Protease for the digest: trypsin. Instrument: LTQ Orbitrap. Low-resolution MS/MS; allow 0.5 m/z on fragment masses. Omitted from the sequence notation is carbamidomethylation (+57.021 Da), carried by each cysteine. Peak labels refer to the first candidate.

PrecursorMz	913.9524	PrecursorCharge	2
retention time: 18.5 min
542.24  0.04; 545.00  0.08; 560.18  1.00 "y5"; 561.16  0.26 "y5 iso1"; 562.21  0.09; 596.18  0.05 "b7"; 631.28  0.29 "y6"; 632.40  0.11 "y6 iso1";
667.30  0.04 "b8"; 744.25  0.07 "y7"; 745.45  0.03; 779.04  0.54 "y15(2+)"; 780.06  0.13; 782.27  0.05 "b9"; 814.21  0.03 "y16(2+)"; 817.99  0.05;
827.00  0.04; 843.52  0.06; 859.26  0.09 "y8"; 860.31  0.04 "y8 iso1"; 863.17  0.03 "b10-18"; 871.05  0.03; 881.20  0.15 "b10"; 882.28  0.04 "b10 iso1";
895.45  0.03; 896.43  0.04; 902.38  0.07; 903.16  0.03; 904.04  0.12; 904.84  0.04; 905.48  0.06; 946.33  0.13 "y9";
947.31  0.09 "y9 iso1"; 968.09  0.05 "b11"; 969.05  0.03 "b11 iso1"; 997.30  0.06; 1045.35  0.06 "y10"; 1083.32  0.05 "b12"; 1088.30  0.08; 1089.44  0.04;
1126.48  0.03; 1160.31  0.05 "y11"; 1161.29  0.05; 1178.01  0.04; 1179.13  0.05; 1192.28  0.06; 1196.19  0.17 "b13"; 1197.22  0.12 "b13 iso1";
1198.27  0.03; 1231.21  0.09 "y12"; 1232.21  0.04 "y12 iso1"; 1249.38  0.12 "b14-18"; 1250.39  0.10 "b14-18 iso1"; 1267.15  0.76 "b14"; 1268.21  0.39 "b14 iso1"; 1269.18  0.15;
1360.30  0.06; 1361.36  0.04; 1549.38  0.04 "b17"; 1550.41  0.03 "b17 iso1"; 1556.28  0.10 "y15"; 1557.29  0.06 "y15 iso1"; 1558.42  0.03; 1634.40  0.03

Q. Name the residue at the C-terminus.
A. That is lysine (K).

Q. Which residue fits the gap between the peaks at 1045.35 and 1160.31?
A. The two peaks differ by 114.96; this matches aspartate (D), residue mass 115.03.

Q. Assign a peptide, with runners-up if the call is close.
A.
1. AAGAPVEADVSDLAPGQMK (confidence 0.99)